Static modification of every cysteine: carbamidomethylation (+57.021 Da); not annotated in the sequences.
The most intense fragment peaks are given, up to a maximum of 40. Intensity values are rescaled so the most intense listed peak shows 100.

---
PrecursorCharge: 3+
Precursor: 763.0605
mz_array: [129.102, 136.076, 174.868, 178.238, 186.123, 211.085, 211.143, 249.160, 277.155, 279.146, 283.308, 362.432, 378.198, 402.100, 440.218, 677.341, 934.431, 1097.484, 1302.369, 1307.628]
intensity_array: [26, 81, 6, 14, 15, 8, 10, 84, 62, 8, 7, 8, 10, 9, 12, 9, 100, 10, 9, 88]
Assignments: 129.102 is y1-H2O; 136.076 is Y immonium; 186.123 is y2-H2O; 211.143 is internal PL; 249.160 is a2; 277.155 is b2; 378.198 is y4; 440.218 is b3; 677.341 is y7; 934.431 is y9; 1097.484 is y10; 1307.628 is y12
Peptide call: YLYLLEGKPLYPCLADSSGK
Match probability: 90%
Modifications: only the fixed ones
Matched intensity: 88%
Bonds covered: 7 of 19
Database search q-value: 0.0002
Protein match: Leucine-rich repeat-containing protein 47-like (LOC113495731, A0A7E5VQ37)
Protein's organism: Trichoplusia ni
Measured neutral mass: 2286.160 Da
Residues whose order the peaks leave open: Y1-L2, L4-K8, P9-L10, P12-C13, L14-D16, S17-K20

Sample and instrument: Organisms in this study: Spodoptera frugiperda and Trichoplusia ni. Sample conditions: strain: High Five; material: cells; extract: tryptic peptides, high pH reversed-phase prefractionated; method: MaxQuant Andromeda peak list, HCD FTMS. The protease here was trypsin. Processing: isotope clusters collapsed and converted to charge 1; other peaks left as measured.